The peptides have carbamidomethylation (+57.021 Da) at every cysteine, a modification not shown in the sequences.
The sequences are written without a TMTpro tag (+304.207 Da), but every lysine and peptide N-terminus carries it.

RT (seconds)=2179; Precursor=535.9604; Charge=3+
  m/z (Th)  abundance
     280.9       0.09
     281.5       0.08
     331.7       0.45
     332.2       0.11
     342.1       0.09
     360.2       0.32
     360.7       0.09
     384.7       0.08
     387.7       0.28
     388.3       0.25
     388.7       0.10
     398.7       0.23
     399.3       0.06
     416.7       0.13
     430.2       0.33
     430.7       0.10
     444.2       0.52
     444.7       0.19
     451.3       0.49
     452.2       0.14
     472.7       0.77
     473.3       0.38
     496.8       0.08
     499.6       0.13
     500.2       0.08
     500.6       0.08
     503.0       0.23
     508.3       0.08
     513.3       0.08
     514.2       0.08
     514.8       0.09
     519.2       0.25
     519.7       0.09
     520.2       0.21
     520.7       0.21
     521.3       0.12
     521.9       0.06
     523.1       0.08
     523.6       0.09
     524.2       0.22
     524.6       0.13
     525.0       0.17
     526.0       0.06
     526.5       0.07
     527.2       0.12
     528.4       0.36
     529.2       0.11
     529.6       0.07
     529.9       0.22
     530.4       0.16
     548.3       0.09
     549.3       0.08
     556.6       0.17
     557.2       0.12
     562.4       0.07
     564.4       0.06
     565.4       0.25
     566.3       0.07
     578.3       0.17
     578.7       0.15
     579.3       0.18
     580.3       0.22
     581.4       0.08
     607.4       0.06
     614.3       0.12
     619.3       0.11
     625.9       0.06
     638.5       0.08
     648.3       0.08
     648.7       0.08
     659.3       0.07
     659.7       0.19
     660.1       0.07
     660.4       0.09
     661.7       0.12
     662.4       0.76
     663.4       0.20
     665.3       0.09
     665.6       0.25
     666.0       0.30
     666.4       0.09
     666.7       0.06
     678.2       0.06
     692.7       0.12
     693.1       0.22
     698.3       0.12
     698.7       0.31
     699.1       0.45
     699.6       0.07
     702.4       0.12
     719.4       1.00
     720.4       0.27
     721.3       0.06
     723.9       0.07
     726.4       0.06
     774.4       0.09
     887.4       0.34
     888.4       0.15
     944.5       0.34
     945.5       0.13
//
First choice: HGDCIGPNK
Estimated probability: 99%
PTMs: only the fixed ones
Elemental formula: C56[13C]14H114N16[15N]4O20S
Calculated mass: 1604.8590 Da
Error: +0.2 ppm
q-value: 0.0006
Observed mass: 1604.859 Da
Order not shown by the fragments: H1-D3
Ion assignments: 331.7 [y3(2+)]; 360.2 [y4(2+)]; 387.7 [b4(2+)]; 416.7 [y5(2+)]; 444.2 [b5(2+)]; 451.3 [y1]; 452.2 [y1+i]; 472.7 [b6(2+)]; 496.8 [y6(2+)]; 548.3 [y2-17]; 565.4 [y2]; 566.3 [y2+i]; 578.3 [b8(2+)]; 614.3 [b3]; 662.4 [y3]; 663.4 [y3+i]; 719.4 [y4]; 720.4 [y4+i]; 774.4 [b4]; 887.4 [b5]; 888.4 [b5+i]; 944.5 [b6]; 945.5 [b6+i]

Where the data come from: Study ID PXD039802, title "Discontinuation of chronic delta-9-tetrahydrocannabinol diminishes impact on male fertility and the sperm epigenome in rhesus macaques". Source species: Macaca mulatta. Adult male rhesus macaques consumed daily THC edibles with stepwise dose increases, then stopped THC; each animal served as its own control. Seminal fluid was sampled before THC, at moderate and heavy THC doses, and after discontinuation, and compared by TMT quantitative proteomics. Sample conditions: run type: fraction series; material: seminal fluid; mixed conditions: pre-THC, moderate THC, heavy THC and post-discontinuation samples plus pooled reference. Protease for the digest: trypsin. Spectra were acquired on Orbitrap Fusion. Expect fragment mass errors of up to 0.5 m/z.